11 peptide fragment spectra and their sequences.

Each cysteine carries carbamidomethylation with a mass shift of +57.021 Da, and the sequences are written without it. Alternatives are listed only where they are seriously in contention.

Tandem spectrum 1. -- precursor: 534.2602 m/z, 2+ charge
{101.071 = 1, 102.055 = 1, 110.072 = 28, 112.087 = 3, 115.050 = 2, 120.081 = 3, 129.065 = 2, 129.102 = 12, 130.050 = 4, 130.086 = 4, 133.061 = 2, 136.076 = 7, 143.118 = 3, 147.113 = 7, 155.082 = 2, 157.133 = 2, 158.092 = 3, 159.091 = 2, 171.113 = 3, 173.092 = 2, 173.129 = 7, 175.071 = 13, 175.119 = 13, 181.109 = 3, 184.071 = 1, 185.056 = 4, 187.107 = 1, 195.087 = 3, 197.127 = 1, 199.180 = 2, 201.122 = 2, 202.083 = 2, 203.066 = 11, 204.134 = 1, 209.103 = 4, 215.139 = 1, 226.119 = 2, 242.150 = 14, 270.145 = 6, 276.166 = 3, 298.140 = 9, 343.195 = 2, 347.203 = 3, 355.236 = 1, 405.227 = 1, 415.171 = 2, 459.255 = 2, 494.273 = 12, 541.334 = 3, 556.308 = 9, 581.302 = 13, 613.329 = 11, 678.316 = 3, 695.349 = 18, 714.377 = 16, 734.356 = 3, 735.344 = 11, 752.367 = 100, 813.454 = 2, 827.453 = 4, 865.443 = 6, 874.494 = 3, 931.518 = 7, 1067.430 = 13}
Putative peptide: DSIGNSFATR - secure
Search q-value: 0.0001
From protein: Small ribosomal subunit protein eS4 (rps4x, Q642H9)
Protein positions: 212-221
Species: Danio rerio
Identified fragments:
imm R-NH3	112.087
imm F	120.081
int IG-CO	143.118
int AT-H2O	155.082
y(1)-NH3	158.092
int IG	171.113
int AT	173.092
int SI-CO	173.129
a(2)	175.071
y(1)	175.119
int NS-H2O	184.071
b(2)-H2O	185.056
int SI	201.122
int NS	202.083
b(2)	203.066
y(2)	276.166
b(3)-H2O	298.140
y(3)	347.203
y(4)	494.273
y(5)	581.302
y(6)-NH3	678.316
y(6)	695.349
y(7)-H2O	734.356
y(7)-NH3	735.344
y(7)	752.367
y(8)	865.443

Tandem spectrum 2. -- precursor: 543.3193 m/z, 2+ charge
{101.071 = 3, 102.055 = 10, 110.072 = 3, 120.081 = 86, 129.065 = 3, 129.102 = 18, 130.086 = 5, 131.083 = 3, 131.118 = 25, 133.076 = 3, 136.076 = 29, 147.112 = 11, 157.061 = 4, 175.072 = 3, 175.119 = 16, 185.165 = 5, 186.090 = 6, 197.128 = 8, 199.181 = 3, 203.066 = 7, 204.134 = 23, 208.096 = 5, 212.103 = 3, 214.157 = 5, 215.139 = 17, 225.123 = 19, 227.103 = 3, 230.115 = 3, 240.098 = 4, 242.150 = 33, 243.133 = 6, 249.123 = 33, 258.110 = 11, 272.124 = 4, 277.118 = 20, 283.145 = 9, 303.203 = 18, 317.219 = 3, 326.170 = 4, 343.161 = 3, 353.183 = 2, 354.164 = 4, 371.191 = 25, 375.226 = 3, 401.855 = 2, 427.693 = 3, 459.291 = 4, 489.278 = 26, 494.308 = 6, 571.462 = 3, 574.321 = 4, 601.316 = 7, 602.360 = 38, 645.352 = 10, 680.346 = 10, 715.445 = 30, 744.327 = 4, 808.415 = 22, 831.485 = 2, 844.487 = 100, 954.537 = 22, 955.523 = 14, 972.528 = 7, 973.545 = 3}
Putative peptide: IQEIISQVR - secure
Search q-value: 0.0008
From protein: Insulin-like growth factor 2 mRNA-binding protein 3 (igf2bp3, Q9PW80)
Protein positions: 556-564
Species: Danio rerio
Identified fragments:
imm Q	101.071
imm E	102.055
y(1)	175.119
a(2)	214.157
int EI-CO	215.139
b(2)-NH3	225.123
int QE-CO	230.115
int QE-H2O	240.098
b(2)	242.150
int EI	243.133
int QE	258.110
b(3)-H2O	353.183
b(3)-NH3	354.164
b(3)	371.191
y(4)	489.278
y(5)	602.360
y(6)	715.445
y(7)	844.487
y(8)-H2O	954.537
y(8)-NH3	955.523

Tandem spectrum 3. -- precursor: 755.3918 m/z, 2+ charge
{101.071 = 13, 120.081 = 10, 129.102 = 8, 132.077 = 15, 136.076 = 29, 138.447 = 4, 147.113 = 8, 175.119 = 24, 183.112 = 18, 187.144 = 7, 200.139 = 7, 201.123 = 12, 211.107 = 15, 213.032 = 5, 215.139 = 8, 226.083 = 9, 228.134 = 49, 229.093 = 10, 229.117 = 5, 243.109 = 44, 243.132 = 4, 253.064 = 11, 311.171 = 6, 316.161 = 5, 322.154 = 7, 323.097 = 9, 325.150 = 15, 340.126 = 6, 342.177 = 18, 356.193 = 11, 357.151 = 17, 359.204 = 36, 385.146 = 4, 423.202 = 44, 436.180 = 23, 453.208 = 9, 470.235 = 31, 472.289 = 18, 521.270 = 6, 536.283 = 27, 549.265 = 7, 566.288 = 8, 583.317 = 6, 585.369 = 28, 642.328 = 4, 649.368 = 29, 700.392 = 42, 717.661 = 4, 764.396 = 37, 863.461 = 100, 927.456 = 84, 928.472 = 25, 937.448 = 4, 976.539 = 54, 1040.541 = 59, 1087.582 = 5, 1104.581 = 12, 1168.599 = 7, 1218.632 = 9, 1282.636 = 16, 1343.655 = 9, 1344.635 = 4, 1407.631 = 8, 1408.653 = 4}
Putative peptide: LNNQLYDIITM(ox)R - secure
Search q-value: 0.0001
From protein: Calpain-3 (capn3a, A0A8M6Z1H5)
Protein positions: 670-681
Species: Danio rerio
Identified fragments:
imm Q	101.071
imm Y	136.076
y(1)	175.119
int IT-CO	187.144
a(2)	200.139
int DI-CO	201.123
b(2)-NH3	211.107
int IT	215.139
b(2)	228.134
int NN	229.093
int DI	229.117
int NQ	243.109
y(2)	322.154
b(3)-NH3	325.150
b(3)	342.177
int NQL	356.193
int NNQ	357.151
y(3)-CH4SO	359.204
y(3)	423.202
b(4)-NH3	453.208
b(4)	470.235
y(4)-CH4SO	472.289
y(4)	536.283
b(5)-NH3	566.288
b(5)	583.317
y(5)-CH4SO	585.369
y(5)	649.368
y(6)	764.396
y(7)-CH4SO	863.461
y(7)	927.456
y(8)-CH4SO	976.539
y(8)	1040.541
b(9)	1087.582
y(9)	1168.599
y(10)	1282.636

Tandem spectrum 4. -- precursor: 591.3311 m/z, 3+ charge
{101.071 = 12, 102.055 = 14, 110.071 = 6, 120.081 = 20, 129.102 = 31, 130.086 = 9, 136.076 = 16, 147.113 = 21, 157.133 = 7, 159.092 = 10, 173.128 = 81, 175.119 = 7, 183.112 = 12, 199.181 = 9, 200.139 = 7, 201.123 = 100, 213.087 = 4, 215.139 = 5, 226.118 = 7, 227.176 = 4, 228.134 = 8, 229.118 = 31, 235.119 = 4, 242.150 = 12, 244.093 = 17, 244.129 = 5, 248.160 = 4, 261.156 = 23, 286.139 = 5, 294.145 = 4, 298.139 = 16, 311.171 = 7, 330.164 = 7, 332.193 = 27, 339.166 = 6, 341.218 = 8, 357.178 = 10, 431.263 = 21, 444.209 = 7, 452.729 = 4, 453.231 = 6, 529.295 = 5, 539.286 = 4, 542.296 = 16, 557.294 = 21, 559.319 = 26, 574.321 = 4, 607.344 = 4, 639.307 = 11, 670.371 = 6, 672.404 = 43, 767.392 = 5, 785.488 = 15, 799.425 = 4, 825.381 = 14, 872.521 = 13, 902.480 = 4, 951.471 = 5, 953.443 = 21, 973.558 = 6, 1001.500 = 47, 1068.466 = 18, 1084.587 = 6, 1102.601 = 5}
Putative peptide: TVENLLETSLIQVANK - secure
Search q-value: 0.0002
From protein: Kinectin 1 (ktn1, E7F049)
Protein positions: 741-756
Species: Danio rerio
Identified fragments:
imm Q	101.071
imm E	102.055
y(1)-H2O	129.102
y(1)-NH3	130.086
y(1)	147.113
a(2)	173.128
b(2)-H2O	183.112
int LL-CO	199.181
int NL-CO	200.139
b(2)	201.123
int LL	227.176
int NL	228.134
int VE	229.118
int IQ	242.150
int EN	244.093
y(2)-NH3	244.129
y(2)	261.156
b(3)	330.164
y(3)	332.193
int ENL-H2O	339.166
int NLL	341.218
int ENL	357.178
y(4)	431.263
b(4)	444.209
a(5)	529.295
b(5)-H2O	539.286
y(5)-NH3	542.296
b(5)	557.294
y(5)	559.319
b(6)	670.371
y(6)	672.404
y(7)	785.488
b(7)	799.425
y(8)	872.521
y(9)	973.558
y(10)	1102.601

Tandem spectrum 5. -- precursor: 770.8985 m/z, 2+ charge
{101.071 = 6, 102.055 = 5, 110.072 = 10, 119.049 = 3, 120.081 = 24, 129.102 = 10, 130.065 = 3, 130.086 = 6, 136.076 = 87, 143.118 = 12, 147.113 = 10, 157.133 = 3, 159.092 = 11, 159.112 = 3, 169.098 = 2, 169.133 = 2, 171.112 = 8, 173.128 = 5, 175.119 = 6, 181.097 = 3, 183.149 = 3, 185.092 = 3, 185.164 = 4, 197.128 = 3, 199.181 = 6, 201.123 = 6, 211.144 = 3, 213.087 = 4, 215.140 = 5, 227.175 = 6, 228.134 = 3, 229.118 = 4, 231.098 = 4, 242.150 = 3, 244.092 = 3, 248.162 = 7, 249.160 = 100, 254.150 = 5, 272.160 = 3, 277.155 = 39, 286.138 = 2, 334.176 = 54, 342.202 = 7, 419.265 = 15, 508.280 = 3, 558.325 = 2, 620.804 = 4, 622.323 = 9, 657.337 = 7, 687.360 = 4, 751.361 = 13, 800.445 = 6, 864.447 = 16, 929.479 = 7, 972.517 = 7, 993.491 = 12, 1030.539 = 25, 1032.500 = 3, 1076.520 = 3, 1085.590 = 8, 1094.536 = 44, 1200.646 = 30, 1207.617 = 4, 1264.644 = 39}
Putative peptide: YIGITELENM(ox)LTK - secure
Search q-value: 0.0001
From protein: Complement C3a.1 precursor (c3a.1, A0A8M1P7C1)
Protein positions: 1626-1638
Species: Danio rerio
Identified fragments:
imm E	102.055
y(1)-H2O	129.102
y(1)-NH3	130.086
imm Y	136.076
int IG-CO	143.118
y(1)	147.113
int IG	171.112
int IT-H2O	197.128
int TE-H2O	213.087
int IT	215.140
int TE	231.098
int EN	244.092
y(2)	248.162
a(2)	249.160
int GIT-H2O	254.150
int GIT	272.160
b(2)	277.155
b(3)	334.176
y(4)	508.280
y(5)-CH4SO	558.325
y(5)	622.323
y(6)	751.361
y(7)-CH4SO	800.445
y(7)	864.447
y(8)	993.491
y(9)-CH4SO	1030.539
y(9)-H2O	1076.520
y(9)	1094.536
y(11)-CH4SO	1200.646
y(10)	1207.617
y(11)	1264.644

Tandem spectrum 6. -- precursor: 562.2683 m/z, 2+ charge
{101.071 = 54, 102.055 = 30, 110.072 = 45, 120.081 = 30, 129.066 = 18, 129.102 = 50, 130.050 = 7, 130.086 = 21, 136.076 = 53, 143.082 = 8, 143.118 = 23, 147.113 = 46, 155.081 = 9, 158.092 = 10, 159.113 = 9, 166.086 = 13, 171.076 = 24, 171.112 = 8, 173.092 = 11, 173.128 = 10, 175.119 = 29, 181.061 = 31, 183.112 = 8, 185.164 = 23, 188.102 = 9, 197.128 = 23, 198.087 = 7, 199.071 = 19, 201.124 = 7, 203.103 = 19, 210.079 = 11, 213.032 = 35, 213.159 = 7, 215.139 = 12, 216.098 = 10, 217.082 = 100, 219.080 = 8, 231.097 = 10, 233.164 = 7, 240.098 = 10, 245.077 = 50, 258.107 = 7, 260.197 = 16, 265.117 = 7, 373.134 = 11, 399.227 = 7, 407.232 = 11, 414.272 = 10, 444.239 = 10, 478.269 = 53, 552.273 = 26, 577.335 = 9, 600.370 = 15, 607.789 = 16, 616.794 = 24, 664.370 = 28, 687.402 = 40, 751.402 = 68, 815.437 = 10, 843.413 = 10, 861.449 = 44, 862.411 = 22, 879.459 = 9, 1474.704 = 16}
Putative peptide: DEQSSVAM(ox)LK - secure
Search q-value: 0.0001
From protein: Spectrin beta chain (sptbn1, A0AB13A3L2)
Protein positions: 1543-1552
Species: Danio rerio
Identified fragments:
imm Q	101.071
imm E	102.055
y(1)-H2O	129.102
y(1)-NH3	130.086
y(1)	147.113
a(2)	217.082
b(2)	245.077
y(2)	260.197
b(3)	373.134
y(3)	407.232
y(4)-CH4SO	414.272
y(4)	478.269
y(5)	577.335
y(6)-CH4SO	600.370
y(6)	664.370
y(7)-CH4SO	687.402
y(7)	751.402
y(8)-H2O	861.449
y(8)	879.459

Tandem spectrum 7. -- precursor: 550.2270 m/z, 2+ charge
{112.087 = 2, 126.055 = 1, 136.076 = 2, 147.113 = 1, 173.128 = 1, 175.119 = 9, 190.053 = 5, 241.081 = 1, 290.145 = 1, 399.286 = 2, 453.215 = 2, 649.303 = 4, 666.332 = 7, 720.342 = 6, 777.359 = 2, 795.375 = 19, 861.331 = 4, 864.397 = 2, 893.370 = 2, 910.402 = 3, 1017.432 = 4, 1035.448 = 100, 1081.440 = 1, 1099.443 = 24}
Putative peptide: (ac)-M(ox)DEGYRDR - secure
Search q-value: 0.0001
From protein: Synaptic vesicle glycoprotein 2A (sv2a, E7F6Z2)
Protein positions: 1-8
Species: Danio rerio
Identified fragments:
imm R-NH3	112.087
imm Y	136.076
y(1)	175.119
b(1)	190.053
b(2)-CH4SO	241.081
y(2)	290.145
y(5)-NH3	649.303
y(5)	666.332
y(6)-H2O	777.359
y(6)	795.375
y(7)-NH3	893.370
y(7)	910.402
precursor	1099.443

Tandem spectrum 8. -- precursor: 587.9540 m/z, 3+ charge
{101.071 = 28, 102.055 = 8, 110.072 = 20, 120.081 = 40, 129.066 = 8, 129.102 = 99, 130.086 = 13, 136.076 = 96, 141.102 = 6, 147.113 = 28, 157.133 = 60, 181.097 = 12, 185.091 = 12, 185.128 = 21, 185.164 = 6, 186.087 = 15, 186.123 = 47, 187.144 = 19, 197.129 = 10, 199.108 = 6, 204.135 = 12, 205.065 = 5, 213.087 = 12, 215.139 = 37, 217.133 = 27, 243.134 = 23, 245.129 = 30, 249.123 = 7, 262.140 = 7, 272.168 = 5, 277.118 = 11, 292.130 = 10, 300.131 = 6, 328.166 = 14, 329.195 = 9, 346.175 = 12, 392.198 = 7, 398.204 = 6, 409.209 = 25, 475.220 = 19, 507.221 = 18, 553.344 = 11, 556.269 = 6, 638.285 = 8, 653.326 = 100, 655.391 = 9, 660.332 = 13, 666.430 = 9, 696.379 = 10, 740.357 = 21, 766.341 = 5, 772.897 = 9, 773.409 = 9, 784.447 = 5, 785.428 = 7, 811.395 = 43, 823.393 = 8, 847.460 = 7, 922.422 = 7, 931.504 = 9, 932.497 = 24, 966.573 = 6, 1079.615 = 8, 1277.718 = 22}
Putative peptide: GKPFTEYQASPFFDK - secure
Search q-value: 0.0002
From protein: Rhodopsin kinase grk7a (grk7a, Q49HM9)
Protein positions: 155-169
Species: Danio rerio
Identified fragments:
imm Q	101.071
imm E	102.055
imm F	120.081
y(1)-H2O	129.102
y(1)-NH3	130.086
imm Y	136.076
y(1)	147.113
b(2)	186.123
y(2)	262.140
int PFT-H2O	328.166
int PFT	346.175
int PFF	392.198
y(3)	409.209
int PFFD	507.221
y(4)	556.269
y(5)	653.326
b(6)	660.332
y(6)	740.357
int PFTEYQ	766.341
y(7)	811.395
b(7)	823.393
y(8)-NH3	922.422

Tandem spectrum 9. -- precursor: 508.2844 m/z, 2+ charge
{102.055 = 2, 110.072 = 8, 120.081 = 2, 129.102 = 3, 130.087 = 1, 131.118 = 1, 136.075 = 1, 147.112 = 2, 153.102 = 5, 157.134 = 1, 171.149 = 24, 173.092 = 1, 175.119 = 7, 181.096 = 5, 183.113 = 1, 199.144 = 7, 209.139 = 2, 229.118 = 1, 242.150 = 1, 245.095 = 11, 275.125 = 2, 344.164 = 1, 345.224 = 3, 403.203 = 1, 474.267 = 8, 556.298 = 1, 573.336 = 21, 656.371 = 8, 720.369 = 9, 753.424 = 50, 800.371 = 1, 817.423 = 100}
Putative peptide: VVPM(ox)VEAVR - secure
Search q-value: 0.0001
From protein: Apolipoprotein A-Ia (apoa1a, O42363)
Protein positions: 183-191
Species: Danio rerio
Identified fragments:
imm E	102.055
a(2)	171.149
y(1)	175.119
b(2)	199.144
int VE	229.118
int PM(ox)	245.095
int VPM(ox)	344.164
y(3)	345.224
y(4)	474.267
y(5)	573.336
y(6)-CH4SO	656.371
y(6)	720.369
y(7)-CH4SO	753.424
y(7)	817.423

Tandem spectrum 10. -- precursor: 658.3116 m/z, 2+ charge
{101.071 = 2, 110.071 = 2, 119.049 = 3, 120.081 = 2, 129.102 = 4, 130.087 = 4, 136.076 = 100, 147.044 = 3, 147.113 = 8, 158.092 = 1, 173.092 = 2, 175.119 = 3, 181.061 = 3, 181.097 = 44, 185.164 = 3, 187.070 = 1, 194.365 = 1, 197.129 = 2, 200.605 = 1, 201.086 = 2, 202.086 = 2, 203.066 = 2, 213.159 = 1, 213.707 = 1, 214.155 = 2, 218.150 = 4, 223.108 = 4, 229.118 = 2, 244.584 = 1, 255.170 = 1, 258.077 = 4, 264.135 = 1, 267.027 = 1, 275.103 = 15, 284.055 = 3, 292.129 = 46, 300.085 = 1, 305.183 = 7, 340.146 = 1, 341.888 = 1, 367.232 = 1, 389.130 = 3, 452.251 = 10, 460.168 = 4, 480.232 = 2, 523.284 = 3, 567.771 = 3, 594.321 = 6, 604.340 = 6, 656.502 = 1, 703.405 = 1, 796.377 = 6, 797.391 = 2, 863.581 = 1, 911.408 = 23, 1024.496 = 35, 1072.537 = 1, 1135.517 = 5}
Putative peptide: YQIDSDAAFSAK - secure
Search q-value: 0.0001
From protein: Non-selective voltage-gated ion channel VDAC1 (vdac1, Q6NWC1)
Protein positions: 225-236
Species: Danio rerio
Identified fragments:
imm Q	101.071
imm F	120.081
y(1)-H2O	129.102
y(1)-NH3	130.087
imm Y	136.076
y(1)	147.113
int DA	187.070
int DS	203.066
y(2)	218.150
int ID	229.118
a(2)	264.135
b(2)-NH3	275.103
b(2)	292.129
y(3)	305.183
int DSDA	389.130
y(4)	452.251
y(5)	523.284
y(11)-H2O²⁺	567.771
y(6)	594.321
y(8)	796.377
y(9)	911.408
y(10)	1024.496
y(11)-NH3	1135.517

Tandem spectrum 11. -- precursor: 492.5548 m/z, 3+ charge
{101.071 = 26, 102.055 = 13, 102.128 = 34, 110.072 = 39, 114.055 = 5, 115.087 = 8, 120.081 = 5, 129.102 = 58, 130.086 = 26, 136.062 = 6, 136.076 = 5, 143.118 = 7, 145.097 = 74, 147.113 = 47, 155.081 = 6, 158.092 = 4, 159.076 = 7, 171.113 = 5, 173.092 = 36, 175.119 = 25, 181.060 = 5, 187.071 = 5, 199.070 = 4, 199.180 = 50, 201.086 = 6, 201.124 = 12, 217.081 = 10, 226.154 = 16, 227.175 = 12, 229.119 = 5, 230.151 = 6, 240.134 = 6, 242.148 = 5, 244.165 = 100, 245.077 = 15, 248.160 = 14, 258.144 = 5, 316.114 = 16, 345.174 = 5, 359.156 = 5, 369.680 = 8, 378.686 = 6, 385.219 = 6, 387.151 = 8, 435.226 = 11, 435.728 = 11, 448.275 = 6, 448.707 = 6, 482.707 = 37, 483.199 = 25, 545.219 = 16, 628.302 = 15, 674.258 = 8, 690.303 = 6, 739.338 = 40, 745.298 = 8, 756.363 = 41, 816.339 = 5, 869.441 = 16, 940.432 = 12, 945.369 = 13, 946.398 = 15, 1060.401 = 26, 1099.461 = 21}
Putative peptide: TADEAAEGEKDDPK - probable
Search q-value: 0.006
From protein: High mobility group nucleosomal binding domain 7 isoform X1 (hmgn7, E9QI01)
Protein positions: 92-105
Species: Danio rerio
Identified fragments:
imm E	102.055
y(1)-H2O	129.102
y(1)-NH3	130.086
a(2)	145.097
y(1)	147.113
b(2)-H2O	155.081
b(2)	173.092
y(2)-H2O	226.154
y(2)	244.165
int ADE	316.114
int KDD	359.156
int ADEA	387.151
b(8)	745.298
b(11)-H2O	1099.461

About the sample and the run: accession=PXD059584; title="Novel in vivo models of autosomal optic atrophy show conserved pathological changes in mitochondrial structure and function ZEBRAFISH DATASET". Sample from Danio rerio. The peptides come from proteins digested with trypsin. The mass spectrometer used for acquisition was Q Exactive. Where isotope peaks gave a fragment's charge, it was converted to its singly charged m/z.